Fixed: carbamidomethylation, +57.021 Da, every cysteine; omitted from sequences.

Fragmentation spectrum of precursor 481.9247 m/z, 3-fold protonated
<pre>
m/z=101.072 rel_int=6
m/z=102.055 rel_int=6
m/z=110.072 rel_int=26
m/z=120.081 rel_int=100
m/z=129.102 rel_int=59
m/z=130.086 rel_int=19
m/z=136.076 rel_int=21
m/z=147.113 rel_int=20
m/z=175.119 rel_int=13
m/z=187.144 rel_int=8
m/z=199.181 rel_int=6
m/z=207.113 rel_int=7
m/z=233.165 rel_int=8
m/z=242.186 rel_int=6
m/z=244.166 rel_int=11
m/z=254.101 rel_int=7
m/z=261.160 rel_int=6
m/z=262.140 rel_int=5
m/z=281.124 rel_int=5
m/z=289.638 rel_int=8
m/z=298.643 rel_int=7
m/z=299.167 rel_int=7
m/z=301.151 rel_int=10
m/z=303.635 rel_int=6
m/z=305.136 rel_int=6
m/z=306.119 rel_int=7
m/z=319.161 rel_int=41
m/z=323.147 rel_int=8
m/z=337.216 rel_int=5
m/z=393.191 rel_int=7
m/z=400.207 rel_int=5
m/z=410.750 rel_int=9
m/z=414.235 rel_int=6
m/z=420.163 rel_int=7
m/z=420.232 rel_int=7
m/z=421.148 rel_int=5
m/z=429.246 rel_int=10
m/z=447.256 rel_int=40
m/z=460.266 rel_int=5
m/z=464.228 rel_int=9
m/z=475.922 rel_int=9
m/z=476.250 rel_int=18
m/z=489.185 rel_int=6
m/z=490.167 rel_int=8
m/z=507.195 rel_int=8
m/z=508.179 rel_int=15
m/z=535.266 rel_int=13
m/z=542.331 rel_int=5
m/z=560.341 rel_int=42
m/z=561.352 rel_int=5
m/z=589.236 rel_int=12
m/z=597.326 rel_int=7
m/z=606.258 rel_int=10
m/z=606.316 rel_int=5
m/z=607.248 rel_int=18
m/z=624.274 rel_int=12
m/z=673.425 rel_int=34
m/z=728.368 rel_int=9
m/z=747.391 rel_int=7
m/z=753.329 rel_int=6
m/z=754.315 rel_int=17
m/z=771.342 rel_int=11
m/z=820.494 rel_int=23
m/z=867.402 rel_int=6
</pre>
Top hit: QGHN[+0.9840]SVFLIKGDK
Probability correct: 0.99
Precursor error: +0.3 ppm
Matched intensity: 77%
Cleavages seen: 9 of 12
Source protein: Hemopexin (HPX, P02790)
Position in protein: 103-115
Residues the ladder does not order: Q1-G2, N4-V6
Fragment matches:
147.11 → y1
262.14 → y2
319.16 → y3
447.26 → y4
560.34 → y5
673.43 → y6
337.22 → y6^2+
820.49 → y7
410.75 → y7^2+
420.23 → y11^3+
323.15 → b3
624.27 → b6
771.34 → b7
129.10 → y1-18
130.09 → y1-17
301.15 → y3-18
429.25 → y4-18
542.33 → y5-18
305.14 → b3-18
306.12 → b3-17
420.16 → b4-18
421.15 → b4-17
507.20 → b5-18
508.18 → b5-17
254.10 → b5-18^2+
606.26 → b6-18
607.25 → b6-17
303.64 → b6-18^2+
753.33 → b7-18
754.32 → b7-17
867.40 → b8-17
101.07 → a1
475.92 → prec-18^3+
476.25 → prec-17^3+
233.17 → int FL-28
242.19 → int IK
261.16 → int FL
414.24 → int IKGD
110.07 → immonium H
120.08 → immonium F

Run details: Species of origin: Homo sapiens. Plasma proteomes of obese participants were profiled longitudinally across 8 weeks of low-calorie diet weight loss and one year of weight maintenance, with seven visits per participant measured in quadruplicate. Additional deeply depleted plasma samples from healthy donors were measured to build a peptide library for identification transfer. Digestion: trypsin. MS/MS fragmentation: HCD.